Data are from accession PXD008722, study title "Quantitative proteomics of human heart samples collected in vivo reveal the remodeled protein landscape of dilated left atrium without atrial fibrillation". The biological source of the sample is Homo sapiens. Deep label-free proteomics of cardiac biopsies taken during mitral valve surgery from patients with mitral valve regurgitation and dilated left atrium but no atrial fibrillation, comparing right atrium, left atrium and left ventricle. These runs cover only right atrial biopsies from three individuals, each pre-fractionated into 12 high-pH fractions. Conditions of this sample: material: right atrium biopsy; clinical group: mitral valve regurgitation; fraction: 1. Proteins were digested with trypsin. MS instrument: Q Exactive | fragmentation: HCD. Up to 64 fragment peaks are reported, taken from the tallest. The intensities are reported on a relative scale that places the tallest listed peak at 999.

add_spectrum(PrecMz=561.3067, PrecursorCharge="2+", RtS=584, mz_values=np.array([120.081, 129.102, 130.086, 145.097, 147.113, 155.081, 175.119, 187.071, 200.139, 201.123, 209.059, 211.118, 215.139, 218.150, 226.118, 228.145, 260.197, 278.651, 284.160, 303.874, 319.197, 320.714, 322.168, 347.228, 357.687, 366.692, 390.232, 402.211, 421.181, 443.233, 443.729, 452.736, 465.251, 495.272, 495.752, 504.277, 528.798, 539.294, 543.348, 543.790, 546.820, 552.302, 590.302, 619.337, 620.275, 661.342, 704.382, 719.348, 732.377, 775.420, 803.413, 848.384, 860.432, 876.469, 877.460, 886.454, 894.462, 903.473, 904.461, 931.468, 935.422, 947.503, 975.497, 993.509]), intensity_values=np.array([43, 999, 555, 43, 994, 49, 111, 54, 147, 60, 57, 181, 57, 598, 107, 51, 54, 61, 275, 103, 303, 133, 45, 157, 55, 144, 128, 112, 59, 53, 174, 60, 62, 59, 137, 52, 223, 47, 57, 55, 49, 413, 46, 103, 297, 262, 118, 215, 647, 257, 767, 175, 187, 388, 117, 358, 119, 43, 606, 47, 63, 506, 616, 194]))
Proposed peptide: ARFQSAAATAK
Reliability: confident, 99%
Modified residues: none
Calculated monoisotopic mass: 1120.5989 Da
Precursor error: -0.1 ppm
Share of listed intensity explained: 74%
Backbone bonds with an ion: 8 of 10
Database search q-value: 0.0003
Source protein: Splicing regulator ARVCF (ARVCF, O00192)
Position in protein: 847-857
Residues whose order the peaks leave open: A1-R2, F3-Q4
What each peak is:
ion	m/z
immonium F	120.081
y1-H2O+	129.102
y1-NH3+	130.086
y1+	147.113
y2-H2O+	200.139
y2-NH3+	201.123
b2-NH3+	211.118
y2+	218.150
b2+	228.145
y3+	319.197
b6-H2O++	322.168
b7-H2O++	357.687
b7++	366.692
y4+	390.232
b8++	402.211
b9-H2O++	443.729
b9++	452.736
precursor-H2O++	552.302
b5+	590.302
y7+	619.337
b6+	661.342
a7+	704.382
b7+	732.377
a8+	775.420
b8+	803.413
a9+	876.469
b9-H2O+	886.454
y9+	894.462
b9+	904.461
a10+	947.503
b10+	975.497